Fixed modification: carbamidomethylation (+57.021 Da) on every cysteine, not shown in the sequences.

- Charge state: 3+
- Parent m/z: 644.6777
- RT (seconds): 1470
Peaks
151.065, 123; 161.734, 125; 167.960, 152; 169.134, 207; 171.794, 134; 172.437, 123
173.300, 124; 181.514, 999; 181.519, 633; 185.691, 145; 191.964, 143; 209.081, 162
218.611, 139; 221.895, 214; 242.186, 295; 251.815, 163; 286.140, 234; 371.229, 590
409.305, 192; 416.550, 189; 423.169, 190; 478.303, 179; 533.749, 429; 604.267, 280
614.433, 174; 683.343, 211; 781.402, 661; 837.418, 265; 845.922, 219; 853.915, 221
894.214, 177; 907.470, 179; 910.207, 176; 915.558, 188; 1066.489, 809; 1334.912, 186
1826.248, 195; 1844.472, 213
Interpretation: LKEPVVTVPVEHGGEEGR
Match probability: 90%
Alternative assignments: none
Modified residues: none | Monoisotopic mass: 1931.0112 Da | Backbone bonds with an ion: 5 of 17 | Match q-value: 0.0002 | Protein: glutamate-5-semialdehyde dehydrogenase (CHLRE_03g146527v5, A0A2K3DVH9) | Residues: 87-104 | Protein's organism: Chlamydomonas reinhardtii | Residues whose order the peaks leave open: L1-K2, P4-V5, V6-V8, P9-H12, G13-R18
Peaks accounted for: 242.19 is b2, 371.23 is b3, 533.75 is y10++, 604.27 is y6, 683.34 is y13++, 781.40 is y15++, 845.92 is y16++, 1066.49 is y10

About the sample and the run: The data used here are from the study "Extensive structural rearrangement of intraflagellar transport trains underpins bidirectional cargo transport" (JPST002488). Origin (species): Chlamydomonas reinhardtii. Conditions of this sample: strain: CC-4422 (dhc1b-3, mt+); genotype: dhc1b-3 temperature-sensitive dynein-2 heavy chain mutant; material: cilia; treatment: 34 °C for 10 hours, in situ DSSO cross-linking; medium: Tris-acetate-phosphate (TAP); extract: DSSO cross-linked peptides, size exclusion chromatography fraction; fraction: SEC C4. Proteolysis: trypsin. Data were collected on Orbitrap Eclipse.